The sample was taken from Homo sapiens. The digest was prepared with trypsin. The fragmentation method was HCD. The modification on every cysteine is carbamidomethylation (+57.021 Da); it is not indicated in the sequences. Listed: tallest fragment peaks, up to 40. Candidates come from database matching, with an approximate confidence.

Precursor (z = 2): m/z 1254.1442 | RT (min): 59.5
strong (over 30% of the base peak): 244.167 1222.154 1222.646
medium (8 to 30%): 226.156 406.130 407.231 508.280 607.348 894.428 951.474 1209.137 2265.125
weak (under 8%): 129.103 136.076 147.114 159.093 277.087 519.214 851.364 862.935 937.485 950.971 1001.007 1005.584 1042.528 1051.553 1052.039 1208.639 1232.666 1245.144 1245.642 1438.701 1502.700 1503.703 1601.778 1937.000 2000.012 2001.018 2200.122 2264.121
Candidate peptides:
* M(ox)EEIANFPVRPSDVWIVTYPK 99%
Elemental formula: C116H175N27O33S | Monoisotopic mass: 2506.2566 Da | From protein: Sulfotransferase 4A1 (SULT4A1, Q9BR01) | Position in protein: 35-55 | Species: Homo sapiens
Fragment annotation: 244.167 [y2] | 508.280 [y4] | 407.231 [y3] | 607.348 [y5] | 226.156 [y2-H2O] | 406.130 [b3] | 951.474 [b16²⁺ 13C] | 2265.125 [b19 13C] | 894.428 [b15²⁺] | 1245.642 [prec-H2O²⁺ 13C] | 159.093 [imm W] | 147.114 [y1] | 2001.018 [b17 13C] | 129.103 [y1-H2O] | 950.971 [b16²⁺] | 277.087 [b2] | 1503.703 [b13 13C] | 851.364 [b7] | 2264.121 [b19] | 2200.122 [b19-CH4SO] | 1005.584 [y8] | 1245.144 [prec-H2O²⁺] | 1502.700 [b13] | 519.214 [b4] | 1438.701 [b13-CH4SO] | 136.076 [imm Y] | 1601.778 [b14] | 2000.012 [b17]